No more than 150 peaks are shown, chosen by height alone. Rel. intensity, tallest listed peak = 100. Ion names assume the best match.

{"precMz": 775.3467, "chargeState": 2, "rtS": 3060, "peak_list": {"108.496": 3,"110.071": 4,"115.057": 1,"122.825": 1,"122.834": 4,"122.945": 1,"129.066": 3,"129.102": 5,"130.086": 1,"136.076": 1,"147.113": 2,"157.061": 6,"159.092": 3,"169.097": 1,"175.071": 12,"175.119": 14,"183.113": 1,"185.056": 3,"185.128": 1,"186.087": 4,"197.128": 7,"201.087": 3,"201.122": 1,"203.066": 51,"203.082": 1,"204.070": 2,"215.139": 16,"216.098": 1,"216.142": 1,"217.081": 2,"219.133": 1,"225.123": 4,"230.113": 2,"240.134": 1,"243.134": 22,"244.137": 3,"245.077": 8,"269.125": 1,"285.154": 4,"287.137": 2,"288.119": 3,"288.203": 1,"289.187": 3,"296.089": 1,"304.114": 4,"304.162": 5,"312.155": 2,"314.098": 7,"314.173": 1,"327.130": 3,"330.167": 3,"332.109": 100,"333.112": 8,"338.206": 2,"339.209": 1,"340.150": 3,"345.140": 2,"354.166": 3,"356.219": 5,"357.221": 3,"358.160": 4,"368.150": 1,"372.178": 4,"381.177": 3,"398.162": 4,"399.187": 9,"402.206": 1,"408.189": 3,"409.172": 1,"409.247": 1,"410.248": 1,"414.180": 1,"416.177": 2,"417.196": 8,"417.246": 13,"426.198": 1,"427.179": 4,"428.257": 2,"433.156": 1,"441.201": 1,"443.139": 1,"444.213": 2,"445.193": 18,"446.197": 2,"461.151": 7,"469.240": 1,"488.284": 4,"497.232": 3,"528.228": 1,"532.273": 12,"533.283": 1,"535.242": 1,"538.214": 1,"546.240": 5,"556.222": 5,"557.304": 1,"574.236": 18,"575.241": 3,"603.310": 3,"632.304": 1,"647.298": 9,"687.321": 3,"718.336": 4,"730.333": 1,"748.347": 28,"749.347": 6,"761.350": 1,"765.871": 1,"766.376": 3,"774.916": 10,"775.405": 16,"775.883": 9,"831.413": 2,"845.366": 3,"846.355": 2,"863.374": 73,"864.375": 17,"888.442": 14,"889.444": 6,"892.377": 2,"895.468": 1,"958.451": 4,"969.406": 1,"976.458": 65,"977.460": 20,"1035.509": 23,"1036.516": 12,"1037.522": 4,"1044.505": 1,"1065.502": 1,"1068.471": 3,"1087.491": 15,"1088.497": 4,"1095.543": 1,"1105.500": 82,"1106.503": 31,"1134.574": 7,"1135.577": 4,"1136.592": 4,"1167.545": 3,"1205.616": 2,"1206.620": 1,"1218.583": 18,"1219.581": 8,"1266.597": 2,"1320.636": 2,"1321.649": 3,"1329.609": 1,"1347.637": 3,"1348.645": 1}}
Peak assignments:
| m/z | ion |
|---|---|
| 175.071 | a2 |
| 175.119 | y1 |
| 185.056 | b2-H2O |
| 203.066 | b2 |
| 204.070 | b2 isotope |
| 215.139 | internal EI-CO |
| 216.142 | internal EI-CO isotope |
| 217.081 | internal DT |
| 225.123 | internal EI-H2O |
| 243.134 | internal EI |
| 244.137 | internal EI isotope |
| 245.077 | internal DE |
| 287.137 | y2-NH3 |
| 304.114 | a3 |
| 304.162 | y2 |
| 312.155 | internal IDT-H2O |
| 314.098 | b3-H2O |
| 330.167 | internal IDT |
| 332.109 | b3 |
| 333.112 | b3 isotope |
| 338.206 | internal IEI-H2O |
| 339.209 | internal IEI-H2O isotope |
| 340.150 | internal DEI-H2O |
| 354.166 | internal EIE-H2O |
| 356.219 | internal IEI |
| 358.160 | internal DEI |
| 372.178 | internal EIE |
| 417.196 | a4 |
| 417.246 | y3 |
| 427.179 | b4-H2O |
| 445.193 | b4 |
| 446.197 | b4 isotope |
| 532.273 | y4 |
| 546.240 | a5 |
| 556.222 | b5-H2O |
| 574.236 | b5 |
| 575.241 | b5 isotope |
| 647.298 | y5 |
| 687.321 | b6 |
| 730.333 | y6-H2O |
| 748.347 | y6 |
| 749.347 | y6 isotope |
| 845.366 | y7-H2O |
| 846.355 | y7-NH3 |
| 863.374 | y7 |
| 864.375 | y7 isotope |
| 958.451 | y8-H2O |
| 976.458 | y8 |
| 977.460 | y8 isotope |
| 1087.491 | y9-H2O |
| 1088.497 | y9-H2O isotope |
| 1105.500 | y9 |
| 1106.503 | y9 isotope |
| 1218.583 | y10 |
| 1219.581 | y10 isotope |
| 1329.609 | y11-H2O |
| 1347.637 | y11 |
| 1348.645 | y11 isotope |
Top candidate: SDEIEIDTDDLER [firm, 99%]
Calculated mass: 1548.6791 Da
Precursor mass error: -0.2 ppm
Intensity explained: 73%
Bond coverage: 11 of 12
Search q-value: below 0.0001
Protein's organism: Paracoccus denitrificans

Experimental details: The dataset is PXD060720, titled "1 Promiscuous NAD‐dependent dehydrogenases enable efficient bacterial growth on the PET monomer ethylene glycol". The sample was prepared from Paracoccus denitrificans SD1. Conditions of this sample: material: cells. Proteolysis was carried out with trypsin. Instrument: Orbitrap Exploris 480 (fragmentation by HCD).